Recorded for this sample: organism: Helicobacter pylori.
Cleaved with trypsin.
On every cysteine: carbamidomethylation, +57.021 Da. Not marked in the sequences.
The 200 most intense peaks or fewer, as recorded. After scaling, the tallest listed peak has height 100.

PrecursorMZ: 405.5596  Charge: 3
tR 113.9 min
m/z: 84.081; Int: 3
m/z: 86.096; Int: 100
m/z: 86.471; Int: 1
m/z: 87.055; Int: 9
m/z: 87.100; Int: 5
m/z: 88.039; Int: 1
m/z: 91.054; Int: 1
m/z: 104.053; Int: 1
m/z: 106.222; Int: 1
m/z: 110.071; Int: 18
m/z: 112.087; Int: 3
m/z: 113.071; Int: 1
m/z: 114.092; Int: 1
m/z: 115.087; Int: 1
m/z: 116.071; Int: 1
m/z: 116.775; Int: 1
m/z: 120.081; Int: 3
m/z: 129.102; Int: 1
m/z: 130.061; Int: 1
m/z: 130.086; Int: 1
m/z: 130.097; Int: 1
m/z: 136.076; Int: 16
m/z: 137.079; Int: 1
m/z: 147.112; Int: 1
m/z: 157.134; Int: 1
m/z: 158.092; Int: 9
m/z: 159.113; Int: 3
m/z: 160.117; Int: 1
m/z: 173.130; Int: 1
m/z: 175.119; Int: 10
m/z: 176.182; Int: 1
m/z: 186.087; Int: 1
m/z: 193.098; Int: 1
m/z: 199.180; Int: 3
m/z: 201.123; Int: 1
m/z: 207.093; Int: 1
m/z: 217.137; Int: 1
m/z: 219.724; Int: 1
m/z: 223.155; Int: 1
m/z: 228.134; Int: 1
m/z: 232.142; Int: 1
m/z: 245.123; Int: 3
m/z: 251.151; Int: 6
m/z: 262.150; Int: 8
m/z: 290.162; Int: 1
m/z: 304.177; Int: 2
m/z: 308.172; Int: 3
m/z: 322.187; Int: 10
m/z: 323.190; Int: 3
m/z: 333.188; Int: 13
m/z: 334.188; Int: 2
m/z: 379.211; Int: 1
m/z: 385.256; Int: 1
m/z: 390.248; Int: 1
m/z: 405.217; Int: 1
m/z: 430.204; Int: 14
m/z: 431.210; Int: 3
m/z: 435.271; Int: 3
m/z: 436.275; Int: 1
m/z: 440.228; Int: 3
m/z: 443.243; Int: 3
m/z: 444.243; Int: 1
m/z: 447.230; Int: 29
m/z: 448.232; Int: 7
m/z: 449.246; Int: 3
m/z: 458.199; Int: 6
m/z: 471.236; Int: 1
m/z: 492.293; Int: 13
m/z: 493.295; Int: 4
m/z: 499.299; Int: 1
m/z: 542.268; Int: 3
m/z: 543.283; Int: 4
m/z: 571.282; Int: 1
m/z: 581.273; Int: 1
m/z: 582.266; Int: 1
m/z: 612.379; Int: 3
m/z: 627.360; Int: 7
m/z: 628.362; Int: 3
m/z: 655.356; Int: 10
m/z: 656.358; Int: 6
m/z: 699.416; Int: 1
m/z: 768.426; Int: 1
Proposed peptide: AIHLGYINASR [0.99]
Elemental formula: C54H87N17O15
Mass error: +0.2 ppm
Matched intensity: 84%
Bond coverage: 8 of 10
Residues whose order the peaks leave open: A1-H3
Ion assignments:
86.096 Imm-L/I
87.055 Imm-N
87.100 Imm-L/I isotope
110.071 Imm-H
112.087 Imm-R-NH3
136.076 Imm-Y
137.079 Imm-Y isotope
157.134 a2
158.092 y1-NH3
175.119 y1
186.087 NA internal
223.155 IH-CO internal
228.134 IN internal
245.123 y2-NH3
251.151 IH internal
262.150 y2
304.177 b3-H2O
308.172 HLG internal
322.187 b3
323.190 b3 isotope
333.188 y3
334.188 y3 isotope
430.204 y4-NH3
431.210 y4-NH3 isotope
435.271 b4
436.275 b4 isotope
447.230 y4
448.232 y4 isotope
471.236 HLGY internal
492.293 b5
493.295 b5 isotope
543.283 y5-NH3
627.360 a6
628.362 a6 isotope
655.356 b6
656.358 b6 isotope